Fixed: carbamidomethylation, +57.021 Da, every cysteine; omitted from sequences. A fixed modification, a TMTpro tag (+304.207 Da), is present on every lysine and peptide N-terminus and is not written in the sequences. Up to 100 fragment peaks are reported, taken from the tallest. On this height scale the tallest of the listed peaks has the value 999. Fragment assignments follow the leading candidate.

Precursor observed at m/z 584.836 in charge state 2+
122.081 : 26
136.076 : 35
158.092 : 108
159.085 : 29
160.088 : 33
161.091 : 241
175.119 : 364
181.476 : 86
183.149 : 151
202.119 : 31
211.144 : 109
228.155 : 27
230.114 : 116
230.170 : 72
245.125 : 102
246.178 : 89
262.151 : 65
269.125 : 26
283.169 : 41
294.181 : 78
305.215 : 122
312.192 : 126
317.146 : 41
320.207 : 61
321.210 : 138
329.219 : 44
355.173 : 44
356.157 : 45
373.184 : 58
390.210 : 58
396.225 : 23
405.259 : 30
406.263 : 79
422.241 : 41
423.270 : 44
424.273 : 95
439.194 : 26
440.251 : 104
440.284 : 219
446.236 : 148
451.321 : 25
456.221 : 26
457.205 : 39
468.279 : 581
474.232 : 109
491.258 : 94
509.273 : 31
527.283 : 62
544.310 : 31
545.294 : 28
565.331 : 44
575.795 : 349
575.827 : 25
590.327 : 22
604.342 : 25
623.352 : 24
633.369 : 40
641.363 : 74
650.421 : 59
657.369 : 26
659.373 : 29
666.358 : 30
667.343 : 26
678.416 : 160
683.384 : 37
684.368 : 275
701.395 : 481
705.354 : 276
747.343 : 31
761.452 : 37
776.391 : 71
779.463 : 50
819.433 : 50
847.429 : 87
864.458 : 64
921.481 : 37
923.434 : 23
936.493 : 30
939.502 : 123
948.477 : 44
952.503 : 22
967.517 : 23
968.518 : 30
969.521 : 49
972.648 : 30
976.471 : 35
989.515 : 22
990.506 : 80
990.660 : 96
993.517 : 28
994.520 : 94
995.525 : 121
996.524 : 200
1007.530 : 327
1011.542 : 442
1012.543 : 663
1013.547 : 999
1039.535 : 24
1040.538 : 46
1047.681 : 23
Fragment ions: 468.279: b(1), 701.395: y(6), 175.119: y(1), 684.368: y(6)-17, 440.284: a(1), 678.416: b(3), 312.192: internal PIT, 305.215: cleaved tag, 474.232: y(4)-17, 158.092: y(1)-17, 440.251: internal PITQ, 245.125: y(2)-17, 491.258: y(4), 294.181: internal PIT-18, 262.151: y(2), 527.283: internal PITQS, 650.421: a(3), 390.210: y(3), 373.184: y(3)-17, 779.463: b(4), 565.331: b(2), 317.146: internal TQS, 761.452: b(4)-18, 683.384: y(6)-18, 136.076: Y immonium, 575.827: precursor-18(2+), 604.342: y(5)
Peptide candidates:
- YPITQSR (90%)
Mods: only the fixed ones; Calculated mass: 1167.6573 Da; Share of listed intensity explained: 34%; Precursor neutral mass: 1167.657 Da; Residues the ladder does not order: none

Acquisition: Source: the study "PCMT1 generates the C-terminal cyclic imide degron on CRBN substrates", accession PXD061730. Species listed for the study: Homo sapiens and Mus musculus. Sample conditions: run type: fraction series; material: hippocampus; tmt channels: wild type and Crbn knockout mice (4 each); fraction: 14. The sample was digested using trypsin. Spectra were acquired by HCD fragmentation; the instrument was Orbitrap Eclipse.